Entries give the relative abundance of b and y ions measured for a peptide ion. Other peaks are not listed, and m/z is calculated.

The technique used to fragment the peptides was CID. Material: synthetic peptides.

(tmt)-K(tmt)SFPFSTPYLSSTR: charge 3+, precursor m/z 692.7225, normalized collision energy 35
276.167  2 y2; 294.218  5 b1++; 337.734  20 b2++; 363.199  4 y3; 411.268  95 b3++
412.219  13 y7++; 450.231  11 y4; 459.794  9 b4++; 462.743  2 y8++; 533.328  54 b5++
563.315  29 y5; 576.845  65 b6++; 579.793  3 y10++; 587.428  8 b1; 627.368  94 b7++
628.320  24 y11++; 674.460  12 b2; 701.854  1 y12++; 726.378  13 y6; 757.426  39 b9++
813.968  29 b10++; 821.529  24 b3; 823.431  100 y7; 857.484  11 b11++; 901.000  5 b12++
924.479  35 y8; 951.524  11 b13++; 1011.511  32 y9; 1065.650  4 b5; 1152.682  3 b6
1158.579  10 y10; 1253.729  8 b7; 1255.632  50 y11; 1402.700  3 y12; 1489.732  5 y13

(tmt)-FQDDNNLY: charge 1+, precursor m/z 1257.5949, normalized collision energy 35
377.239  4 b1; 505.297  10 b2; 523.251  2 y4; 620.324  44 b3; 638.278  3 y5
735.351  71 b4; 849.394  18 b5; 881.364  2 y7; 963.437  67 b6; 1076.521  100 b7

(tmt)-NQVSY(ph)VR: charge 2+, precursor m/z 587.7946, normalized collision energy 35
175.119  17 y1; 274.187  7 y2; 344.213  23 b1; 416.192  4 y6++; 472.272  36 b2
517.217  13 y3; 571.340  100 b3; 604.249  29 y4; 658.372  21 b4; 703.317  32 y5
831.376  4 y6; 901.402  28 b5; 1000.470  60 b6

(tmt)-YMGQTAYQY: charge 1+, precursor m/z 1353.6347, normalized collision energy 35
393.234  4 b1; 524.274  10 b2; 581.295  7 b3; 709.354  29 b4; 810.402  34 b5
881.439  62 b6; 961.408  3 y8; 1044.502  78 b7; 1172.561  100 b8

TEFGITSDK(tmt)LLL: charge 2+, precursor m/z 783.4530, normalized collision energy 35
245.186  1 y2; 358.270  2 y3; 378.166  2 b3; 435.187  2 b4; 509.821  2 y7++
548.271  6 b5; 566.363  2 y8++; 594.874  4 y9++; 604.822  13 b9++; 649.319  3 b6
661.364  67 b10++; 668.408  25 y10++; 715.528  5 y4; 717.906  100 b11++; 732.929  4 y11++
736.351  2 b7; 830.555  5 y5; 851.378  2 b8; 917.587  10 y6; 1018.635  26 y7
1131.719  2 y8; 1188.740  5 y9; 1208.636  6 b9; 1321.720  3 b10; 1335.808  3 y10